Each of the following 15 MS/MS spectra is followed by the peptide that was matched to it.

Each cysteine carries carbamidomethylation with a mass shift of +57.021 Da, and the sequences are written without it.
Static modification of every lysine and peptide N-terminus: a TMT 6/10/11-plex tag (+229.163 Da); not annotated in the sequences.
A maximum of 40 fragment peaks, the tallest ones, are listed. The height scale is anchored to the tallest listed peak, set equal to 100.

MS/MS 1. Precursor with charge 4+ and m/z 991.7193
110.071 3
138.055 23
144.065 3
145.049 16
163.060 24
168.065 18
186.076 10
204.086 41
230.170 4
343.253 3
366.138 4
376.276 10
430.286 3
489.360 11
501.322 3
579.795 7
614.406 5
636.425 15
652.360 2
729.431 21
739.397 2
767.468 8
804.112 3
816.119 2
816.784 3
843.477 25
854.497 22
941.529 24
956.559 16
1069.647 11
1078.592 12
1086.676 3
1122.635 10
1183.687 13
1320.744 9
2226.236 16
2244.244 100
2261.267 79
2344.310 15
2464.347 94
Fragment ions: imm H (110.071); oxonium HexNAc fragment (138.055); oxonium HexNAc fragment (144.065); oxonium HexNAc-2H2O (168.065); oxonium HexNAc-H2O (186.076); oxonium HexNAc (204.086); whole tag (230.170); b1 (343.253); oxonium HexHexNAc (366.138); y1 (376.276); b2 (430.286); y2 (489.360); b3 (501.322); b4 (614.406); y3 (636.425); b10-NH3^2 (652.360); b5 (729.431); b12-NH3^2 (739.397); y4 (767.468); b6 (843.477); y5 (854.497); y6 (941.529); b7 (956.559); b8 (1069.647); y7 (1078.592); b9 (1183.687); b10 (1320.744); Y0 (2261.267); Y1 (2464.347)
Best match: LSALDNLLN(HexNAc2Hex8)HSSMFLK - 0.90
Molecular formula: C160[13C]8H277N25[15N]2O78S
Error: +0.3 ppm
Intensity explained: 71%
Bond coverage: 15 of 15
Stretches of unproven order: none

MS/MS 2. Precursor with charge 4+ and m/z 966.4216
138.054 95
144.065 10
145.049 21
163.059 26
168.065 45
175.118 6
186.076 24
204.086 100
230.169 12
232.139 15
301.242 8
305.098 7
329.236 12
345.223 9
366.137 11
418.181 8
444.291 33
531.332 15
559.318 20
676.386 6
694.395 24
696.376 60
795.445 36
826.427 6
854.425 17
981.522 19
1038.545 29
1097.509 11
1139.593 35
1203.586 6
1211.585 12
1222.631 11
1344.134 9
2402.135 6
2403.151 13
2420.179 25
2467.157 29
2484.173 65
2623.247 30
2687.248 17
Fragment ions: oxonium HexNAc fragment (138.054); oxonium HexNAc fragment (144.065); oxonium HexNAc-2H2O (168.065); y1 (175.118); oxonium HexNAc-H2O (186.076); oxonium HexNAc (204.086); whole tag (230.169); y2 (232.139); a1 (301.242); b1 (329.236); y3 (345.223); oxonium HexHexNAc (366.137); y4 (444.291); b3 (531.332); y5 (559.318); b4-H2O (676.386); b4 (694.395); y6 (696.376); y7 (795.445); a5 (826.427); b5 (854.425); y8 (981.522); y9 (1038.545); b7 (1097.509); y10 (1139.593); y11-CH4SO (1222.631); Y1^2 (1344.134); Y0 (2484.173); Y1 (2687.248)
Best match: VTTYCN(HexNAc2Hex6)ETM(ox)TGWVHDVLGR - 0.90
Molecular formula: C156[13C]4H253N30[15N]O74S2
Error: +1.0 ppm
Intensity explained: 80%
Bond coverage: 15 of 18
Stretches of unproven order: N6-E7, T8-M9

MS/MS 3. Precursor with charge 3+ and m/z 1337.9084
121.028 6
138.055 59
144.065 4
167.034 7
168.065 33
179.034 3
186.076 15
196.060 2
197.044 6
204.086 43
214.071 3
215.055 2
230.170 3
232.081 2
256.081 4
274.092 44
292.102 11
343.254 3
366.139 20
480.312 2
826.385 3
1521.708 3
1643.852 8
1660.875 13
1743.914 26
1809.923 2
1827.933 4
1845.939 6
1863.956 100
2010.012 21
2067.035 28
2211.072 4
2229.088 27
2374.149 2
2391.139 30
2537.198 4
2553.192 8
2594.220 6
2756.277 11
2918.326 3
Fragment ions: oxonium HexNAc fragment (138.055); oxonium HexNAc fragment (144.065); oxonium HexNAc-2H2O (168.065); oxonium HexNAc-H2O (186.076); oxonium HexNAc (204.086); whole tag (230.170); oxonium NeuAc-H2O (274.092); oxonium NeuAc (292.102); b1 (343.254); oxonium HexHexNAc (366.139); b2 (480.312); y6 (826.385); Y0 (1660.875); Y1 (1863.956); Y1+Fuc (2010.012); Y2 (2067.035); Y3 (2229.088); Y4 (2391.139); Y5 (2553.192)
Best match: IHQN(HexNAc4Hex5Fuc1NeuAc2)ITYQVCR - 0.90
Molecular formula: C159[13C]4H264N27[15N]O85S
Error: +0.3 ppm
Intensity explained: 80%
Bond coverage: 3 of 10
Stretches of unproven order: Q3-I5, T6-R11

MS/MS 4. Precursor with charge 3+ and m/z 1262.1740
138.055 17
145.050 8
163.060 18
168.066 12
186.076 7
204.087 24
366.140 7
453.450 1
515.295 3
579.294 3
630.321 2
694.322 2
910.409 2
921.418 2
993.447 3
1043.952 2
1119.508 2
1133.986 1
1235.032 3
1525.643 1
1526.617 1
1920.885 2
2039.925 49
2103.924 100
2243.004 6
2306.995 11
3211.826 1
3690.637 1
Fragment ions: oxonium HexNAc fragment (138.055); oxonium HexNAc-2H2O (168.066); oxonium HexNAc-H2O (186.076); oxonium HexNAc (204.087); oxonium HexHexNAc (366.140); y5-CH4SO (515.295); y5 (579.294); y6-CH4SO (630.321); y6 (694.322); y8 (910.409); y10-CH4SO (1119.508); Y3^2 (1235.032); Y1 (2103.924); Y2 (2306.995)
Best match: NVCDICTDDLM(ox)GSR, glycosylated (about 1882 Da of glycan, composition uncertain), taking the precursor as the M+2 isotope peak - 0.90

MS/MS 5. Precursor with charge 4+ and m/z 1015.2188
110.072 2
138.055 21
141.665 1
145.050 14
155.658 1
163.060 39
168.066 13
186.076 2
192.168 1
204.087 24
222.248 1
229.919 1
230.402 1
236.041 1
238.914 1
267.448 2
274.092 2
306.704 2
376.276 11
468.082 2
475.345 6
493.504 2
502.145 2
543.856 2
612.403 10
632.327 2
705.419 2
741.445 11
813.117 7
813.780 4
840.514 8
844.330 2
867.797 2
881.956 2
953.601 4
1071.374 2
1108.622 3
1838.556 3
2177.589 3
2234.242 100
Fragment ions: imm H (110.072); oxonium HexNAc fragment (138.055); oxonium HexNAc-2H2O (168.066); oxonium HexNAc-H2O (186.076); oxonium HexNAc (204.087); y3^2 (306.704); y1 (376.276); y2 (475.345); y3 (612.403); y4 (741.445); Y2^3 (813.117); y5 (840.514); y6 (953.601); Y1 (2234.242)
Best match: TN(HexNAc2Hex10)STFVQALVEHVK - 0.90
Molecular formula: C162[13C]8H279N23[15N]2O86
Error: +0.6 ppm
Intensity explained: 69%
Bond coverage: 6 of 13
Stretches of unproven order: T1-A8

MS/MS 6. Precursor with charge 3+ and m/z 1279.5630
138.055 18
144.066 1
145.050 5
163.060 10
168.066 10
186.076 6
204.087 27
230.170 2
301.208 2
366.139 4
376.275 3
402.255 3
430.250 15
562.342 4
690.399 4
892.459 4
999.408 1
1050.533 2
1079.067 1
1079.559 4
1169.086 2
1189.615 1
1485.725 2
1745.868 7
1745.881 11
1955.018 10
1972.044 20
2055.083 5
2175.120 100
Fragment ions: oxonium HexNAc fragment (138.055); oxonium HexNAc fragment (144.066); oxonium HexNAc-2H2O (168.066); oxonium HexNAc-H2O (186.076); oxonium HexNAc (204.087); whole tag (230.170); b1 (301.208); oxonium HexHexNAc (366.139); y1 (376.275); a2 (402.255); b2 (430.250); y3 (562.342); y4 (690.399); y6 (892.459); y8 (1050.533); Y0 (1972.044); Y1 (2175.120)
Best match: AEPPLN(HexNAc2Hex9)ASASDQGEK - 0.90
Molecular formula: C148[13C]8H256N22[15N]2O85
Error: +0.4 ppm
Intensity explained: 79%
Bond coverage: 7 of 14
Stretches of unproven order: P3-A7, S8-A9, S10-D11, G13-E14

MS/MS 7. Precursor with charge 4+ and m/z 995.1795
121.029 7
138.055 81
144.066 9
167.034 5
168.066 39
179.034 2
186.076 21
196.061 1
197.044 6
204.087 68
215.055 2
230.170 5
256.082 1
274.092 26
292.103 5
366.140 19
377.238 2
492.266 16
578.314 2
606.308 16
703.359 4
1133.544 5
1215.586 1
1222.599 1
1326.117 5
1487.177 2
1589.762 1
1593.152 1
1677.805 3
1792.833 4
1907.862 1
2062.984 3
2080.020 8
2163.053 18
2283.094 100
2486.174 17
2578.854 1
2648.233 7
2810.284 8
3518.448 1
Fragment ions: oxonium HexNAc fragment (138.055); oxonium HexNAc fragment (144.066); oxonium HexNAc-2H2O (168.066); oxonium HexNAc-H2O (186.076); oxonium HexNAc (204.087); whole tag (230.170); oxonium NeuAc-H2O (274.092); oxonium NeuAc (292.103); oxonium HexHexNAc (366.140); b1 (377.238); b2 (492.266); a3 (578.314); b3 (606.308); b4 (703.359); y9 (1133.544); b8 (1222.599); Y0 (2080.020); Y1 (2283.094); Y2 (2486.174); Y3 (2648.233); Y4 (2810.284)
Best match: FDNPPFFQNSTFSFR with an N-glycan of about 1898 Da, composition not settled - 0.90

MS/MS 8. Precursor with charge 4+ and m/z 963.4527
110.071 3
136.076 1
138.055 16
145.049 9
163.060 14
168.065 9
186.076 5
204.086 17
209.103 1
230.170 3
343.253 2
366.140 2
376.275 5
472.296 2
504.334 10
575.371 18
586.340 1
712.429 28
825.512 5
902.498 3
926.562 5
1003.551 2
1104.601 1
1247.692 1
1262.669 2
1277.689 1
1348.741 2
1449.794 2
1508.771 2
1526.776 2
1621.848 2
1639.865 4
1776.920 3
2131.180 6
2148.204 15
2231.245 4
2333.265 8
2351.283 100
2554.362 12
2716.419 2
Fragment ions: imm H (110.071); imm Y (136.076); oxonium HexNAc fragment (138.055); oxonium HexNAc-2H2O (168.065); oxonium HexNAc-H2O (186.076); oxonium HexNAc (204.086); int(HA) (209.103); whole tag (230.170); b1 (343.253); oxonium HexHexNAc (366.140); y1 (376.275); b2 (472.296); y2 (504.334); y3 (575.371); b3 (586.340); y4 (712.429); y5 (825.512); y6 (926.562); y9 (1247.692); Y2^2 (1277.689); y10 (1348.741); y11 (1449.794); Y0 (2148.204); Y1 (2351.283); Y2 (2554.362); Y3 (2716.419)
Best match: LEN(HexNAc2Hex8)ITTGTYTIHAQK - 0.90
Molecular formula: C154[13C]8H266N24[15N]2O79
Error: +0.3 ppm
Intensity explained: 81%
Bond coverage: 12 of 14
Stretches of unproven order: G7-Y9

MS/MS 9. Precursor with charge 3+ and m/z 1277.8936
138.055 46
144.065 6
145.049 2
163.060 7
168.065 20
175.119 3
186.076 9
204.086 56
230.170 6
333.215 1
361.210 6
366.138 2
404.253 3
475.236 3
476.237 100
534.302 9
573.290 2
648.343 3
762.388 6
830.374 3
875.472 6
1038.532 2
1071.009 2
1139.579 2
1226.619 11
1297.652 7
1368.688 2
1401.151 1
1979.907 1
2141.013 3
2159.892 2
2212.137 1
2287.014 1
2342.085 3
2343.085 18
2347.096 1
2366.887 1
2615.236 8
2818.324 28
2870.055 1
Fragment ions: oxonium HexNAc fragment (138.055); oxonium HexNAc fragment (144.065); oxonium HexNAc-2H2O (168.065); y1 (175.119); oxonium HexNAc-H2O (186.076); oxonium HexNAc (204.086); whole tag (230.170); a1 (333.215); b1 (361.210); oxonium HexHexNAc (366.138); b2 (476.237); y4 (534.302); b3 (573.290); y5 (648.343); y6 (762.388); b5 (830.374); y7 (875.472); y8 (1038.532); y9 (1139.579); y10 (1226.619); y11 (1297.652); y12 (1368.688); Y0 (2615.236); Y1 (2818.324)
Best match: MDPPCTN(HexNAc2Hex5)TTAASTYLNNPYVR - 0.90
Molecular formula: C155[13C]4H252N31[15N]O72S2
Error: +0.1 ppm
Intensity explained: 87%
Bond coverage: 14 of 20
Stretches of unproven order: P4-C5, T6-T9, P18-V20

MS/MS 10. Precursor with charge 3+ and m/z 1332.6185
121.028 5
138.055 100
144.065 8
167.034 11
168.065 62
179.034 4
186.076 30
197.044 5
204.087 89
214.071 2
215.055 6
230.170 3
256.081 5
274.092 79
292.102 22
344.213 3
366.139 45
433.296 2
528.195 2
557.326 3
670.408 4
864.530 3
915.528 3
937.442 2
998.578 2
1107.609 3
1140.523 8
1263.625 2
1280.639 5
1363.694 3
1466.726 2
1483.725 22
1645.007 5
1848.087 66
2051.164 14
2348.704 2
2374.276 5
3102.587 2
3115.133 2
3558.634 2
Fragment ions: oxonium HexNAc fragment (138.055); oxonium HexNAc fragment (144.065); oxonium HexNAc-2H2O (168.065); oxonium HexNAc-H2O (186.076); oxonium HexNAc (204.087); whole tag (230.170); oxonium NeuAc-H2O (274.092); oxonium NeuAc (292.102); b1 (344.213); oxonium HexHexNAc (366.139); y2 (433.296); oxonium Hex2HexNAc (528.195); b3 (557.326); b4 (670.408); b7 (998.578); Y0 (1645.007); Y1 (1848.087); Y2 (2051.164)
Best match: NNVITLNITGK plus an N-glycan near 2351 Da; its composition is open - 0.90

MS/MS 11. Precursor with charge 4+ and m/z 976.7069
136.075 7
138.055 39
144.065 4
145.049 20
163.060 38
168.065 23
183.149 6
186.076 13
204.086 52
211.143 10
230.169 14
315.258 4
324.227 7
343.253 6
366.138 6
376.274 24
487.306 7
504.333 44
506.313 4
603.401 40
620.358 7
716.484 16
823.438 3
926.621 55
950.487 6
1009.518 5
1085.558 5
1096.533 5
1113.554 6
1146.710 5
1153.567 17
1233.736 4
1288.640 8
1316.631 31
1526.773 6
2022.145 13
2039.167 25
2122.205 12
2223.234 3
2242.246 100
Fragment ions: imm Y (136.075); oxonium HexNAc fragment (138.055); oxonium HexNAc fragment (144.065); oxonium HexNAc-2H2O (168.065); int(PL-CO) (183.149); oxonium HexNAc-H2O (186.076); oxonium HexNAc (204.086); int(PL) (211.143); whole tag (230.169); a1 (315.258); int(PLL) (324.227); b1 (343.253); oxonium HexHexNAc (366.138); y1 (376.274); y2-NH3 (487.306); y2 (504.333); b2 (506.313); y3 (603.401); b3 (620.358); y4 (716.484); y6 (926.621); b6 (950.487); a7 (1085.558); b7-NH3 (1096.533); b7 (1113.554); y8 (1146.710); y9 (1233.736); Y0 (2039.167); Y1 (2242.246)
Best match: IYN(HexNAc2Hex9)WSGYPLLVQK - 0.90
Molecular formula: C163[13C]8H269N21[15N]2O78
Error: -0.4 ppm
Intensity explained: 78%
Bond coverage: 11 of 12
Stretches of unproven order: P8-L9

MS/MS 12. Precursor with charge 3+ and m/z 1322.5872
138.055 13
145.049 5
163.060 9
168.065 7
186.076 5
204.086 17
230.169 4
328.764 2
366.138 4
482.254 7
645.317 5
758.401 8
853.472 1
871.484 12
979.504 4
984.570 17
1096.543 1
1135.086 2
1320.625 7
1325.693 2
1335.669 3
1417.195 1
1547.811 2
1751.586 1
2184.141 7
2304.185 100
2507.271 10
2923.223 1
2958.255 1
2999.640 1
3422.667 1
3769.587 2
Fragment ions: oxonium HexNAc fragment (138.055); oxonium HexNAc-2H2O (168.065); oxonium HexNAc-H2O (186.076); oxonium HexNAc (204.086); whole tag (230.169); oxonium HexHexNAc (366.138); b2 (482.254); b3 (645.317); b4 (758.401); b5-H2O (853.472); b5 (871.484); b6 (984.570); b9 (1325.693); Y1 (2304.185); Y2 (2507.271)
Best match: HDYILLPEDALTN(HexNAc2Hex9)TTR - 0.90
Molecular formula: C160[13C]4H266N25[15N]O85
Error: +0.0 ppm
Intensity explained: 81%
Bond coverage: 6 of 15
Stretches of unproven order: H1-D2, P7-D9, A10-R16

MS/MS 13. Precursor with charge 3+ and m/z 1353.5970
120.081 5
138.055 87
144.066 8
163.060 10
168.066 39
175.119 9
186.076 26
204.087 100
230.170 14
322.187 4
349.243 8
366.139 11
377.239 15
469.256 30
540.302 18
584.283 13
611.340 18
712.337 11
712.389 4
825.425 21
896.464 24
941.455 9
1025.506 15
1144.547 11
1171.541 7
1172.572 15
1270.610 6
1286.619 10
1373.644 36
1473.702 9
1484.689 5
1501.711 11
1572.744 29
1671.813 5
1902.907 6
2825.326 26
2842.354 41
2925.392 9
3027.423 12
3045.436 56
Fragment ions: imm F (120.081); oxonium HexNAc fragment (138.055); oxonium HexNAc fragment (144.066); oxonium HexNAc-2H2O (168.066); y1 (175.119); oxonium HexNAc-H2O (186.076); oxonium HexNAc (204.087); whole tag (230.170); y2 (322.187); a1 (349.243); oxonium HexHexNAc (366.139); b1 (377.239); y3 (469.256); b2 (540.302); y4 (584.283); b3 (611.340); y5 (712.337); b4 (712.389); y6 (825.425); y7 (896.464); b6 (941.455); y8 (1025.506); b8 (1171.541); y9 (1172.572); b9 (1270.610); y10 (1286.619); y11 (1373.644); y12-NH3 (1484.689); y12 (1501.711); y13 (1572.744); y14 (1671.813); Y0 (2842.354); Y1 (3045.436)
Best match: FYATN(HexNAc2Hex5)DTEVAQSNFEALQDFFR - 0.90
Molecular formula: C172[13C]4H261N32[15N]O76
Error: +0.4 ppm
Intensity explained: 90%
Bond coverage: 19 of 21
Stretches of unproven order: N5-D6, T7-E8

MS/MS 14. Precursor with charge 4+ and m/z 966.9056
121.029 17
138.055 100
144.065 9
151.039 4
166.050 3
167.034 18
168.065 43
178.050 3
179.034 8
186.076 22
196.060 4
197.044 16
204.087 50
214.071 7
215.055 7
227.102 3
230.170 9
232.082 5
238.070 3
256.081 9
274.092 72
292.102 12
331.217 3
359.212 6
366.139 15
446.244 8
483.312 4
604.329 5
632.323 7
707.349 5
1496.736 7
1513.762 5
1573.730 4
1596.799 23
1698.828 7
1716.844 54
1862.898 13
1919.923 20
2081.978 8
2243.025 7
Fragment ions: oxonium HexNAc fragment (138.055); oxonium HexNAc fragment (144.065); oxonium HexNAc-2H2O (168.065); oxonium HexNAc-H2O (186.076); oxonium HexNAc (204.087); whole tag (230.170); oxonium NeuAc-H2O (274.092); oxonium NeuAc (292.102); a1 (331.217); b1 (359.212); oxonium HexHexNAc (366.139); b2 (446.244); a3 (604.329); b3 (632.323); Y0 (1513.762); Y1 (1716.844); Y1+Fuc (1862.898); Y2 (1919.923); Y3 (2081.978)
Best match: ESWPSVFYN(HexNAc4Hex5Fuc1NeuAc2)R - 0.90
Molecular formula: C158[13C]4H247N22[15N]O84
Error: +1.7 ppm
Intensity explained: 74%
Bond coverage: 3 of 9
Stretches of unproven order: P4-R10

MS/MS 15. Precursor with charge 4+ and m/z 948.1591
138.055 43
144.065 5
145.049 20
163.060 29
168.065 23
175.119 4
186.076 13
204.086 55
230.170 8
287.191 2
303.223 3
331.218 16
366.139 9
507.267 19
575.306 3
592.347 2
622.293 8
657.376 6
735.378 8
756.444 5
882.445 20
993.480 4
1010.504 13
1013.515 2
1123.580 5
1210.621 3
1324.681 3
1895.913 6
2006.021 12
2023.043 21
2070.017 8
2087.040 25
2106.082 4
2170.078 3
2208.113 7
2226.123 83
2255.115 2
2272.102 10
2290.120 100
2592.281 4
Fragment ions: oxonium HexNAc fragment (138.055); oxonium HexNAc fragment (144.065); oxonium HexNAc-2H2O (168.065); y1 (175.119); oxonium HexNAc-H2O (186.076); oxonium HexNAc (204.086); whole tag (230.170); a1 (303.223); b1 (331.218); oxonium HexHexNAc (366.139); y4 (507.267); b3 (575.306); y5 (622.293); y6 (735.378); y7 (882.445); y8-NH3 (993.480); y8 (1010.504); y9 (1123.580); y10 (1210.621); b15-NH3 (1895.913); Y0 (2087.040); Y1 (2290.120)
Best match: TPM(ox)TN(HexNAc2Hex8)SSIQFLDNAFR - 0.90
Molecular formula: C152[13C]4H250N25[15N]O79S
Error: -2.6 ppm
Intensity explained: 64%
Bond coverage: 10 of 15
Stretches of unproven order: P2-M3, T4-S6, N13-F15

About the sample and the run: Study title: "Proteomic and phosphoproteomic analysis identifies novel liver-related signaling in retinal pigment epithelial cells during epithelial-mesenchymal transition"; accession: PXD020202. The sample was obtained from Homo sapiens. The study examines early signaling and protein abundance changes during epithelial-mesenchymal transition of human induced pluripotent stem cell-derived retinal pigment epithelium monolayers. EMT was induced by enzymatic dissociation or by co-treatment with TGF-beta and TNF-alpha, and the proteome and phosphoproteome were measured at 1 hour and 12 hours. Ten samples were multiplexed with TMT 10-plex. The digestion used trypsin. Instrument used: Q Exactive. Fragment peaks have been charge-reduced to 1+ wherever their charge could be determined.